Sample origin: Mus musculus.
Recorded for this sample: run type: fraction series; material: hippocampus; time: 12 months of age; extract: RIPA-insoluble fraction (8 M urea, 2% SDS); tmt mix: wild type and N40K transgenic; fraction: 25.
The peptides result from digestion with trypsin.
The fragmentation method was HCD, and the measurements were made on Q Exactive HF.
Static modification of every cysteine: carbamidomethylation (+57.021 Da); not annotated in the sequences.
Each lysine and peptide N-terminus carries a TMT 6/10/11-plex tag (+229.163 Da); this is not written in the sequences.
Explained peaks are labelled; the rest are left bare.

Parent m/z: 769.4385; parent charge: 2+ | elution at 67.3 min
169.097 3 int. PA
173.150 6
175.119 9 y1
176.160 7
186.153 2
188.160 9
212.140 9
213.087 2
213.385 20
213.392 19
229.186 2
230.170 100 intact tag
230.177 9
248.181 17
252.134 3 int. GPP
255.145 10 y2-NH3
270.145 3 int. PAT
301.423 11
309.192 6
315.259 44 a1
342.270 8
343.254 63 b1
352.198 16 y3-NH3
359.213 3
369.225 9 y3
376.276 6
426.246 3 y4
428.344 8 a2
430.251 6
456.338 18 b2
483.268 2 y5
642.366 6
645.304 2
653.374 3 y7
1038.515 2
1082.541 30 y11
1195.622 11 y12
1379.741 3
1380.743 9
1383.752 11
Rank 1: ILPATCGLGGPPR
Certainty: 99%
Molecular formula: C65[13C]4H117N18[15N]O18S
Calculated monoisotopic mass: 1536.8649 Da
Explained intensity: 65%
Precursor neutral mass: 1536.862 Da
Residues whose order the peaks leave open: P3-C6, G7-L8